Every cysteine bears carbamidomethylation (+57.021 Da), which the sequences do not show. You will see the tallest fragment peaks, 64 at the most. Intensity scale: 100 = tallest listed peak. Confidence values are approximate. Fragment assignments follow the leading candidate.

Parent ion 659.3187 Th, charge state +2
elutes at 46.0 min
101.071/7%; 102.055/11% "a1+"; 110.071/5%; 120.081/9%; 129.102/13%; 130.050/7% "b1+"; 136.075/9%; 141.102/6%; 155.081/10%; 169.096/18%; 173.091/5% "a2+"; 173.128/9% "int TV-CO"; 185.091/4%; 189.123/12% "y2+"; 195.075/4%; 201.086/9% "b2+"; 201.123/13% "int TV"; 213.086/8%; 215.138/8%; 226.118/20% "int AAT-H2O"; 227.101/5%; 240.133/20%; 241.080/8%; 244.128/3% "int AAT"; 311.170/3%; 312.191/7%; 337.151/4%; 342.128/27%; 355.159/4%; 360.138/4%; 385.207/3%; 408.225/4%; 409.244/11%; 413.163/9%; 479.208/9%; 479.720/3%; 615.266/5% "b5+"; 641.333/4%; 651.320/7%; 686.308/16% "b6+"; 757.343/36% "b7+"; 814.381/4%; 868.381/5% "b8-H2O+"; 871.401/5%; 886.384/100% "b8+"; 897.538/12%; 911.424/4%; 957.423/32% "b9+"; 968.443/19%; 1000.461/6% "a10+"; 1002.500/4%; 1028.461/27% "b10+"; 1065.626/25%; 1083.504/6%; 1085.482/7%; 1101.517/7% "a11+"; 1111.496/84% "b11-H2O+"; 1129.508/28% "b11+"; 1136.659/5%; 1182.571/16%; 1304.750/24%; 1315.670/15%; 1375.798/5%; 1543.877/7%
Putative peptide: (ac)-SAEREAAEAATVA - 0.99
PTMs: acetylation on the N-terminus | Mass error: +1.5 ppm

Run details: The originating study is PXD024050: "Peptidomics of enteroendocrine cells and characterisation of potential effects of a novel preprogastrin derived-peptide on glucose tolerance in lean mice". The sample originates from Mus musculus. Measurement was carried out with no protease digestion. The instrument was Q Exactive.